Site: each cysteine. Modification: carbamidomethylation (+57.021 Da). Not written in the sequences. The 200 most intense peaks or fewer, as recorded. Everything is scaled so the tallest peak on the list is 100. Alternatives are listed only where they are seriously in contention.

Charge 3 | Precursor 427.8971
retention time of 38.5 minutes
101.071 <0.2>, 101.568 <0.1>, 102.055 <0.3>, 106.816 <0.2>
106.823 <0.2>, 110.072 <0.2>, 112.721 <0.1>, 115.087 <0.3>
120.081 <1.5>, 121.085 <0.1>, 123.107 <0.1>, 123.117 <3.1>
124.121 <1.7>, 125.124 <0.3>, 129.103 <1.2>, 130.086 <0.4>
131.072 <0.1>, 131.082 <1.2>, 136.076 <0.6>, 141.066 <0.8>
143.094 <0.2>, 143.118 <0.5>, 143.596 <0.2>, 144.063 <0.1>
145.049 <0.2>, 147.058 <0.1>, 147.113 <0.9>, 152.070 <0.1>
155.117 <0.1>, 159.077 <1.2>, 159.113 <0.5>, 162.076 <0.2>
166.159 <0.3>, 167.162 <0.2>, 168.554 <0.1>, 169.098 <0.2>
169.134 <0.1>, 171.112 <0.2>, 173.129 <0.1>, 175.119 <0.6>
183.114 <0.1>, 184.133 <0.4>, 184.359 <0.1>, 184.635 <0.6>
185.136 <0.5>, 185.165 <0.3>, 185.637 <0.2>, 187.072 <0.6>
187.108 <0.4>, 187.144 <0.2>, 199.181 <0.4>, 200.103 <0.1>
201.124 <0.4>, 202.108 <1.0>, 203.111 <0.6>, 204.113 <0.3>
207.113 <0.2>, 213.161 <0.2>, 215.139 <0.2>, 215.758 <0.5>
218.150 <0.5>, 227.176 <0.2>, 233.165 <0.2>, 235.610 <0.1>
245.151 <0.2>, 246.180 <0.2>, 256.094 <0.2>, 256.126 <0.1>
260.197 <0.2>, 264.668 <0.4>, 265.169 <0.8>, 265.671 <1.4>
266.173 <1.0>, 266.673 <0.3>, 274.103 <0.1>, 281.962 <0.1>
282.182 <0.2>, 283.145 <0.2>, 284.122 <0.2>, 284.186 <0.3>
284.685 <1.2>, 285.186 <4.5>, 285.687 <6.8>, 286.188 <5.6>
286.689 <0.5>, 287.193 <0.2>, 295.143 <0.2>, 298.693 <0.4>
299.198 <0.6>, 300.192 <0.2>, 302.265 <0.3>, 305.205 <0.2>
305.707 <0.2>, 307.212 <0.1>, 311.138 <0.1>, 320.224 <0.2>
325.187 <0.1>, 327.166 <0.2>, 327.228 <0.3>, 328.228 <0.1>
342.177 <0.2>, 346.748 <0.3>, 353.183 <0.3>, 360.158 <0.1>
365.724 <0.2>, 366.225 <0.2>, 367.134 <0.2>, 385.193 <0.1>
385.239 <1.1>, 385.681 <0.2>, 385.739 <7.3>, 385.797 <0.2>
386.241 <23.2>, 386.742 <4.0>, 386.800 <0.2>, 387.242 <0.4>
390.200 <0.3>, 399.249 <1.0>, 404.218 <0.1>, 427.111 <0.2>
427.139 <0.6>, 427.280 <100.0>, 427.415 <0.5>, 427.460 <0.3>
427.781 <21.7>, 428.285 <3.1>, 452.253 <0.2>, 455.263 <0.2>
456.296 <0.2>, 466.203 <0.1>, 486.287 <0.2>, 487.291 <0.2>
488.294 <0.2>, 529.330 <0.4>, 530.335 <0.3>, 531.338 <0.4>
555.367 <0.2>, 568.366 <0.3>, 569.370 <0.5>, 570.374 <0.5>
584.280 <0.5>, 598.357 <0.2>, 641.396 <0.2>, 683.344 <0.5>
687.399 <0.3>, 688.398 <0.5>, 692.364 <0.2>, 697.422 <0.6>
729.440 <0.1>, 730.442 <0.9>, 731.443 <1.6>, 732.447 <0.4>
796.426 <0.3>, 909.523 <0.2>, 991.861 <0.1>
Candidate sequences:
1. ADSVLLVGHGN[+0.9840]AK [75%]
2. anything else [25%]
Neutral mass: 1280.669 Da
Peak labels:
y1 147.113
y2 218.150
y4 390.200
y6 584.280
y7 683.344
y7++ 342.177
y8 796.426
y9 909.523
y9++ 455.263
y12+++ 404.218
b2 187.072
b3 274.103
y1-H2O 129.103
y1-NH3 130.086
y2-NH3 201.124
b3-H2O 256.094
a2 159.077
Imm-H 110.072

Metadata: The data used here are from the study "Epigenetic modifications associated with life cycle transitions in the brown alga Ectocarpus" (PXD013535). Organism(s): Ectocarpus siliculosus. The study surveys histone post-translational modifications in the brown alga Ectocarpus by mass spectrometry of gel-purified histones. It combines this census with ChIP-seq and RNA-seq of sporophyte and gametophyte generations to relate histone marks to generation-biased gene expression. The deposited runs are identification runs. Conditions of this sample: strain: Ec32; material: histones from isolated nuclei; extract: acid-extracted histones, SDS-PAGE gel band, protease digest. Peptides were generated by digestion with trypsin. Mass spectrometer: Q Exactive HF-X. Fragmentation method: HCD.